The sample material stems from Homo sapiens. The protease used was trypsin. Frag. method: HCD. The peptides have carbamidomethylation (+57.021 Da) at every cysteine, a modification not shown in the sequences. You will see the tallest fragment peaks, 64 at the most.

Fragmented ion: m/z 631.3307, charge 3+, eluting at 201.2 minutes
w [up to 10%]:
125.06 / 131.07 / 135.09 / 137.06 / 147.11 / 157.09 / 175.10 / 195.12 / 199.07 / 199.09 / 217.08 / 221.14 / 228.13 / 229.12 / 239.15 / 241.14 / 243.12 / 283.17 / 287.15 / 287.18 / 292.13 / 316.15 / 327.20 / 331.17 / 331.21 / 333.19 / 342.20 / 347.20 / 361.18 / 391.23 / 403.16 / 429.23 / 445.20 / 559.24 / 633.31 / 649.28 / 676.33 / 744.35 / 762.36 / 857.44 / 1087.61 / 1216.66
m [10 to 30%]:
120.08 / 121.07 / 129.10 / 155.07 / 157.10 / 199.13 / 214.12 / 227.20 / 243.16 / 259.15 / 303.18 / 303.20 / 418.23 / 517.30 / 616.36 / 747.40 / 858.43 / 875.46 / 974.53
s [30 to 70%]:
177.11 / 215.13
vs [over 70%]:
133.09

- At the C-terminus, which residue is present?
  The residue is lysine (K).

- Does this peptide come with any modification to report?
  Yes, the peptide has carbamylation on the N-terminus.

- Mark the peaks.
  147.11 y1 +K, 303.20 y3 +GV, 418.23 y4 +D, 517.30 y5 +V, 259.15 y5 2+, 616.36 y6 +V, 747.40 y7 +M, 875.46 y8 +Q, 974.53 y9 +V, 1087.61 y10 +L, 1216.66 y11 +E, 157.10 b1 +[Carbamyl]-L, 214.12 b2 +G, 361.18 b3 +F, 676.33 b6 +SEV, 857.44 y8-H2O, 858.43 y8-NH3, 429.23 y8-H2O 2+, 559.24 b5-H2O, 129.10 a1, 333.19 a3, 292.13 int GFS, 316.15 int SEV, 342.20 int VEL, 120.08 immonium F

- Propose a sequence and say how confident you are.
  * [Carbamyl]-LGFSEVELVQMVVDGVK | secure, 99%